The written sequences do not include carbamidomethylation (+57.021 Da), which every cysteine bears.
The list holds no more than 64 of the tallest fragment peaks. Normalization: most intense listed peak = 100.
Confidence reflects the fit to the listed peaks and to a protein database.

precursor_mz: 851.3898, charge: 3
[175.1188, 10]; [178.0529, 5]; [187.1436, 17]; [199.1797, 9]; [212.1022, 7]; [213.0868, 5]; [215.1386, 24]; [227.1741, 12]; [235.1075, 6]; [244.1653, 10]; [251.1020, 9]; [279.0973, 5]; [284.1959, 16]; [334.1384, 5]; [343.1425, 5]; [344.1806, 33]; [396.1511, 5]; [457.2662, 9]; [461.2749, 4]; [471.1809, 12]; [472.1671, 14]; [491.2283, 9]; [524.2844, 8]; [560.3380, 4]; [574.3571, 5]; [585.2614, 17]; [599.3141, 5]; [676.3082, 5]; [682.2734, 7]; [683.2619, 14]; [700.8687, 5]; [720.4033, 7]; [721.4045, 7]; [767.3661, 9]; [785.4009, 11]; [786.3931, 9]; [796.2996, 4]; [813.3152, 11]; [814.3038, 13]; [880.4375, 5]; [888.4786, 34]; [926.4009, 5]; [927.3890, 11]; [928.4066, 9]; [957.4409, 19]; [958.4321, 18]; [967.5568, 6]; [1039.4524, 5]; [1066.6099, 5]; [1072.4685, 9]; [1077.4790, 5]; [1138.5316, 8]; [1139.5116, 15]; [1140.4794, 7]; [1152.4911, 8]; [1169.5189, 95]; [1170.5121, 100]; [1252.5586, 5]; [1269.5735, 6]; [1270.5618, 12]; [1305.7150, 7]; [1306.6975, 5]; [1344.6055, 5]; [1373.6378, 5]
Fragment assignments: 175.12: y(1) | 187.14: a(2) | 215.14: b(2) | 344.18: b(3) | 457.27: b(4) | 471.18: int(PGNSD) | 524.28: y(4) | 585.26: y(10)(2+) | 785.40: y(6) | 957.44: y(8) | 1039.45: y(19)-18(2+) | 1072.47: y(9) | 1139.51: b(11) | 1152.49: y(10)-17 | 1169.52: y(10) | 1170.51: y(10) iso1 | 1252.56: b(12)-18 | 1270.56: b(12)
Plausible peptides:
1. TLEIPGNSDPN(+0.98)MIPDGDFNSYVR: 0.55
2. TLEIPGN(+0.98)SDPNMIPDGDFNSYVR: 0.35
Positional isomers that this scan does not fully resolve.
Neutral mass: 2551.148 Da

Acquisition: The sample is from Homo sapiens. Conditions of this sample: material: depleted plasma; treatment: adalimumab; clinical group: axial spondyloarthritis, non-responder. Protein cleavage by trypsin. Instrument of acquisition: Q Exactive HF.